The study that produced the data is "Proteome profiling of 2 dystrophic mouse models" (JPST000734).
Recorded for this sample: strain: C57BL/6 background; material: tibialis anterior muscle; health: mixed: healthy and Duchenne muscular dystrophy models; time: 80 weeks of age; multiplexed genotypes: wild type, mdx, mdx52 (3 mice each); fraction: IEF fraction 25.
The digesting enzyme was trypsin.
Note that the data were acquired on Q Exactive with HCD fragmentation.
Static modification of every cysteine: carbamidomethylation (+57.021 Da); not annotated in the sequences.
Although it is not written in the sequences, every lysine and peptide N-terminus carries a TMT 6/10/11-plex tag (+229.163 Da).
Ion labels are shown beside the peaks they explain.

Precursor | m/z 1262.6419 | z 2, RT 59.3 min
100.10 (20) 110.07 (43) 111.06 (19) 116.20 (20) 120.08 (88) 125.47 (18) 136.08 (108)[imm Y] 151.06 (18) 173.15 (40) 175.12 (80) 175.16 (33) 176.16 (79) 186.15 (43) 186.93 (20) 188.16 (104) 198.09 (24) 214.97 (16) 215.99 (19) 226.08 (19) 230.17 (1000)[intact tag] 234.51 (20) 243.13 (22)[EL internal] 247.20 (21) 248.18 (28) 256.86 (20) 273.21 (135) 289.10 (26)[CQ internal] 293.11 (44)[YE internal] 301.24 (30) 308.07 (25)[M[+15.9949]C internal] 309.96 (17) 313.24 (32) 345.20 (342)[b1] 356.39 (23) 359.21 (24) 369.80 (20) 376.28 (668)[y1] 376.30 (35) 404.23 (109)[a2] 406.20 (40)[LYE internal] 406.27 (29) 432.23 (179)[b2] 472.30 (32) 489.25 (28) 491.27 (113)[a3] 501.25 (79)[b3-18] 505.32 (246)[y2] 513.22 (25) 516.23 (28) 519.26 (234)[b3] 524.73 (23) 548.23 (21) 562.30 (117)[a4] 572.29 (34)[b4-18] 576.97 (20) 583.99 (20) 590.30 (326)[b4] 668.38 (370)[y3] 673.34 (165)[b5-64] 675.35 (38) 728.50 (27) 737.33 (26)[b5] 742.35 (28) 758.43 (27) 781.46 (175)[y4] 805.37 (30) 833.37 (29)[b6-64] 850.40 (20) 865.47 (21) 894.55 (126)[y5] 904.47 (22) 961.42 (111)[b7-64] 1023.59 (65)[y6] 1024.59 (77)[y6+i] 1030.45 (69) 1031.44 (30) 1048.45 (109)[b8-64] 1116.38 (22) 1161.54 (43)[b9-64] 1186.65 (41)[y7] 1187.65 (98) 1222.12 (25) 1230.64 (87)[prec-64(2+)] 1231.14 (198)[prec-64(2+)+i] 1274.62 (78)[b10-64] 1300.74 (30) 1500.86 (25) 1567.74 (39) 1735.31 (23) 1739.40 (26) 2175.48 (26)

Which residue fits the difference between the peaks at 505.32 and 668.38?
The two peaks differ by 163.06; this matches tyrosine (Y), residue mass 163.06.

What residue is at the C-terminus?
Lysine, symbol K.

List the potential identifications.
DSSAM[+15.9949]CQSLLYELLYEK
Confidence: 99%

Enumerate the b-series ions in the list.
b1, b2, b3, b4 and b5.

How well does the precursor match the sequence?
The m/z calculates to 1262.6394, so the error is +2.0 ppm.

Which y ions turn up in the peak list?
y1, y2, y3, y4, y5, y6 and y7.